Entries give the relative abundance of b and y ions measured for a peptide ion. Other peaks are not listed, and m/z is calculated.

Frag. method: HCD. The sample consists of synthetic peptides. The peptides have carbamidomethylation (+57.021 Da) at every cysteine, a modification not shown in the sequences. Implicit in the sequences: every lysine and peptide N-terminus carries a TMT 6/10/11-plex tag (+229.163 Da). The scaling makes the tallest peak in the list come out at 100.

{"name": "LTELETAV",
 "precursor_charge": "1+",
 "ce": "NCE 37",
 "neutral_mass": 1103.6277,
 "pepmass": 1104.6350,
 "peak_mz": [343.2543, 444.3019, 573.3445, 686.4286, 815.4712, 916.5189, 987.5560],
 "h": [54, 35, 100, 41, 42, 13, 7],
 "ann": ["b1", "b2", "b3", "b4", "b5", "b6", "b7"]}

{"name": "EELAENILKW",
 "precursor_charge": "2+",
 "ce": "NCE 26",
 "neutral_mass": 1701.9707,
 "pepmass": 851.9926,
 "peak_mz": [359.2128, 488.2554, 562.3550, 601.3395, 672.3766, 675.4391, 749.9477, 788.5232, 801.4192, 902.5661, 915.4621, 1028.5461, 1031.6086, 1102.6458, 1141.6302, 1215.7299, 1344.7725],
 "h": [12, 20, 20, 16, 14, 18, 100, 5, 19, 18, 11, 15, 12, 14, 14, 11, 10],
 "ann": ["b1", "b2", "y2", "b3", "b4", "y3", "b9²⁺", "y4", "b5", "y5", "b6", "b7", "y6", "y7", "b8", "y8", "y9"]}

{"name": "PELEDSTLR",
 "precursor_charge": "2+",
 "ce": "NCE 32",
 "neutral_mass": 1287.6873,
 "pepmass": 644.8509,
 "peak_mz": [175.1190, 288.2030, 389.2507, 456.2656, 476.2827, 569.3496, 591.3097, 698.3922, 720.3522, 813.4192, 833.4363, 900.4512, 962.4789, 1001.4989, 1114.5829],
 "h": [50, 5, 3, 26, 100, 11, 19, 17, 5, 74, 14, 10, 5, 24, 20],
 "ann": ["y1", "y2", "y3", "b2", "y4", "b3", "y5", "b4", "y6", "b5", "y7", "b6", "y8", "b7", "b8"]}

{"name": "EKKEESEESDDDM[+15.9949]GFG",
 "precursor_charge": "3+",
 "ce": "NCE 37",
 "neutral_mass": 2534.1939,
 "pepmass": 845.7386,
 "peak_mz": [223.1077, 280.1292, 359.2128, 537.3679, 601.8892, 666.4105, 709.9265, 774.4478, 838.9691, 882.4852, 939.9986, 997.5121, 1055.0255, 1128.5432, 1157.0540],
 "h": [22, 5, 6, 5, 9, 22, 6, 19, 25, 6, 34, 31, 100, 8, 9],
 "ann": ["y2", "y3", "b1", "b3²⁺", "b4²⁺", "b5²⁺", "b6²⁺", "b7²⁺", "b8²⁺", "b9²⁺", "b10²⁺", "b11²⁺", "b12²⁺", "b13²⁺", "b14²⁺"]}

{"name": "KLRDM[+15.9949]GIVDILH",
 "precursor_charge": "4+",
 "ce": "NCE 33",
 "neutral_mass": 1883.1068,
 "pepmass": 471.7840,
 "peak_mz": [156.0768, 269.1608, 324.5516, 382.2449, 392.5706, 430.2652, 463.2880, 486.3238, 497.2718, 501.6303, 539.3250, 596.3402, 644.8942, 694.4284, 751.9419, 808.4839],
 "h": [100, 8, 4, 3, 2, 4, 4, 4, 2, 74, 4, 3, 3, 2, 61, 7],
 "ann": ["y1", "y2", "b4³⁺", "y3", "b6³⁺", "b7³⁺", "b8³⁺", "b4²⁺", "y4", "b9³⁺", "b10³⁺", "y5", "b7²⁺", "b8²⁺", "b9²⁺", "b10²⁺"]}

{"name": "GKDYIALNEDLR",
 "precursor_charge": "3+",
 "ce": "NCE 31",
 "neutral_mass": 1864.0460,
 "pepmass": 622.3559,
 "peak_mz": [175.1190, 288.2030, 380.2419, 403.2299, 461.7736, 518.3156, 553.8342, 610.3762, 646.3155, 667.3976, 731.9189, 759.3995, 789.4324, 789.9381, 830.4366, 845.9744, 943.5208, 1106.5841],
 "h": [7, 95, 36, 2, 7, 11, 14, 11, 2, 6, 7, 1, 100, 97, 4, 3, 2, 6],
 "ann": ["y1", "y2", "b3²⁺", "y3", "b4²⁺", "b5²⁺", "b6²⁺", "b7²⁺", "y5", "b8²⁺", "b9²⁺", "y6", "b10²⁺", "y11²⁺", "y7", "b11²⁺", "y8", "y9"]}

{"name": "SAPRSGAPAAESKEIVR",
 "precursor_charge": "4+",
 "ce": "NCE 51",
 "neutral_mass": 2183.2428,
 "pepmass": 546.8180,
 "peak_mz": [175.1190, 274.1874, 317.2022, 321.2003, 364.7163, 387.2714, 388.2393, 393.2270, 428.7455, 437.2896, 477.2719, 480.8056, 485.2921, 512.7905, 515.2929, 516.3140, 545.3269, 548.3090, 556.9860, 580.8455, 600.0002, 612.8303, 616.3640, 656.3464, 664.8904, 728.9197, 772.4357, 785.4467, 856.4838, 899.4966, 960.6039, 1005.5728, 1311.6854],
 "h": [100, 12, 37, 16, 2, 19, 85, 5, 27, 1, 6, 6, 2, 19, 2, 7, 2, 10, 3, 6, 3, 10, 5, 6, 10, 1, 2, 3, 2, 1, 2, 1, 1],
 "ann": ["y1", "y2", "b1", "b4²⁺", "b5²⁺", "y3", "b2", "b6²⁺", "b7²⁺", "y5²⁺", "b8²⁺", "y6²⁺", "b3", "b9²⁺", "y13³⁺", "y4", "y7²⁺", "b10²⁺", "b13³⁺", "y8²⁺", "b14³⁺", "b11²⁺", "y9²⁺", "b12²⁺", "y10²⁺", "y12²⁺", "y13²⁺", "b6", "b7", "b14²⁺", "y6", "b16²⁺", "b12"]}

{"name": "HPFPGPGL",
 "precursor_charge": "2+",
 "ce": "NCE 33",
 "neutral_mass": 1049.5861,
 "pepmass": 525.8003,
 "peak_mz": [132.1019, 286.1761, 343.1976, 354.7052, 367.2291, 383.2159, 440.2504, 460.2530, 464.2819, 587.3188, 611.3503, 684.3715, 708.4031, 765.4245],
 "h": [2, 62, 13, 2, 52, 19, 86, 13, 7, 2, 100, 3, 2, 34],
 "ann": ["y1", "y3", "y4", "b4²⁺", "b1", "b5²⁺", "y5", "b7²⁺", "b2", "y6", "b3", "y7", "b4", "b5"]}

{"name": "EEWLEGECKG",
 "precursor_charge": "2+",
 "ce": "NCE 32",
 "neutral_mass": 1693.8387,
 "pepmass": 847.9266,
 "peak_mz": [359.2128, 488.2554, 593.3278, 674.3347, 779.3919, 787.4188, 810.4106, 908.4345, 916.4614, 1021.5186, 1102.5254, 1207.5979],
 "h": [60, 80, 40, 60, 100, 60, 40, 60, 60, 40, 20, 40],
 "ann": ["b1", "b2", "y3", "b3", "y5", "b4", "b9²⁺", "y6", "b5", "y7", "b7", "y8"]}

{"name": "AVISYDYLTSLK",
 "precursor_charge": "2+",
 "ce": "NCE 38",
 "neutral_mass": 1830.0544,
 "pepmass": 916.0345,
 "peak_mz": [301.2073, 376.2757, 400.2757, 489.3598, 513.3598, 576.3918, 600.3918, 677.4395, 763.4551, 790.5236, 878.4821, 953.5869, 1041.5454, 1068.6139, 1154.6295, 1231.6771, 1255.6771, 1318.7092, 1431.7932],
 "h": [100, 56, 100, 17, 38, 22, 20, 20, 4, 8, 29, 13, 10, 6, 6, 3, 3, 6, 2],
 "ann": ["b1", "y1", "b2", "y2", "b3", "y3", "b4", "y4", "b5", "y5", "b6", "y6", "b7", "y7", "b8", "y8", "b9", "y9", "y10"]}

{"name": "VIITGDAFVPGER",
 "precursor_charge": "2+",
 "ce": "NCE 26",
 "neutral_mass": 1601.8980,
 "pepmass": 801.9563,
 "peak_mz": [175.1190, 329.2386, 442.3227, 458.2358, 555.4067, 557.3042, 656.4544, 704.3726, 713.4759, 775.4097, 828.5028, 890.4366, 899.5400, 947.4581, 1046.6084, 1048.5059, 1145.6768, 1161.5898, 1274.6740, 1428.7936],
 "h": [24, 73, 47, 39, 40, 8, 19, 6, 4, 100, 90, 5, 13, 19, 20, 44, 52, 44, 66, 12],
 "ann": ["y1", "b1", "b2", "y4", "b3", "y5", "b4", "y6", "b5", "y7", "b6", "y8", "b7", "y9", "b8", "y10", "b9", "y11", "y12", "b12"]}